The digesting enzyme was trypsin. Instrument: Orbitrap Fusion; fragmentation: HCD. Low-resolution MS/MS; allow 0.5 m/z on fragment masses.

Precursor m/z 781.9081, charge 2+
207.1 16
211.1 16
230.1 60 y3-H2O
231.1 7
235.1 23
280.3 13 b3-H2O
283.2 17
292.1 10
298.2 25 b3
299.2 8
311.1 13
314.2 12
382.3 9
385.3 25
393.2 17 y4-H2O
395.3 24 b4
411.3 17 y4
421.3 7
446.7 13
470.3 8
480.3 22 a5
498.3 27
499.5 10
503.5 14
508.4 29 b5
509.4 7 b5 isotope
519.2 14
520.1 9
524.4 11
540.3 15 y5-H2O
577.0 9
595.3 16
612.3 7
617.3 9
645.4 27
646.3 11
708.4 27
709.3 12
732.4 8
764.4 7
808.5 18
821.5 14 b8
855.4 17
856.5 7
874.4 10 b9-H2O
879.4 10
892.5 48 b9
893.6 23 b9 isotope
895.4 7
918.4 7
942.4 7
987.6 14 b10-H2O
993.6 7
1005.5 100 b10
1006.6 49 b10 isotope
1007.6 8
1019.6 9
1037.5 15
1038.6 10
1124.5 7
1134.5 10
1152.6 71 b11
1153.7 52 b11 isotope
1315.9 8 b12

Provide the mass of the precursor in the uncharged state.
1561.802 Da, where the mass equals 2 times (m/z − 1.00728).

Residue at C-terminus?
Threonine, written T.

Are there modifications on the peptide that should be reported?
Negative.

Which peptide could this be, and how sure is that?
- SPLPIPTDAIFYAGT (0.99)

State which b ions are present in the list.
b3, b4, b5, b8, b9, b10, b11 and b12.

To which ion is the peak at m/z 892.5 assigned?
What appears at m/z 892.5 is b9, namely the first 9 residues (SPLPIPTDA), charge 1+.

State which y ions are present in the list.
y4.

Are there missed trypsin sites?
No missed sites.